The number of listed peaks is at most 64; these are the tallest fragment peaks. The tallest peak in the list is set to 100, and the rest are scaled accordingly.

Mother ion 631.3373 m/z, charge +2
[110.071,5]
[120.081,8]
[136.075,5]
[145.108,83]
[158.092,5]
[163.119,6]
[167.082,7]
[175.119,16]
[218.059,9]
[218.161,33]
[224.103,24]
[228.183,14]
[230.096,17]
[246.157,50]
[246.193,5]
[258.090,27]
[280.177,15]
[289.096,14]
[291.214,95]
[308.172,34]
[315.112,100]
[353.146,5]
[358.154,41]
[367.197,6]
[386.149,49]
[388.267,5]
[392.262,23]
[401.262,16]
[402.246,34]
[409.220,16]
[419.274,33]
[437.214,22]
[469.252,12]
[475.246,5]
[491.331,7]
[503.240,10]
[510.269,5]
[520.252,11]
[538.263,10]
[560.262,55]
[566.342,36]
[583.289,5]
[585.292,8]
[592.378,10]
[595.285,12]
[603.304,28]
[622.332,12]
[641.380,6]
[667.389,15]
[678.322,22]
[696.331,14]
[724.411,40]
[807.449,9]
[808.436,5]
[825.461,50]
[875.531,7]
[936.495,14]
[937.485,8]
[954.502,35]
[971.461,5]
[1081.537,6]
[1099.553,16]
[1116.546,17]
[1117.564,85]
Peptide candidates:
1. (+144.10)-YETGTFQK(+144.10): 0.99
Mods: an iTRAQ 4-plex tag on the N-terminus and an iTRAQ 4-plex tag on K8 | Formula: C52[13C]6H88N12[15N]2O17 | Monoisotopic mass: 1260.6594 Da | Error: +0.5 ppm | Matched intensity: 47% | Backbone bonds with an ion: 7 of 7 | Protein: Thymidylate kinase (Dtymk, P97930) | Species: Mus musculus | Order taken from the database: none
Fragment assignments: y1 291.214, intact tag 145.108, y6 825.461, y5 724.411, y3 566.342, y7 954.502, y2-NH3 402.246, b1 308.172, y2 419.274, b5-H2O 678.322, b2 437.214, y2-H2O 401.262, a2 409.220, y4 667.389, a1 280.177, b5 696.331, y7-H2O 936.495, b4 595.285, precursor-H2O^2+ 622.332, b3-H2O 520.252, b3 538.263, y6-H2O 807.449, immonium F 120.081, immonium Y 136.075, a3 510.269, y6-NH3 808.436, b7 971.461

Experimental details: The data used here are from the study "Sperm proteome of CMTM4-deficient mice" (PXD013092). The sample was taken from Mus musculus. The sample: material: sperm; itraq mix: Cmtm4 knockout and wild type. Protein cleavage by trypsin. Mass spectrometer used: Q Exactive.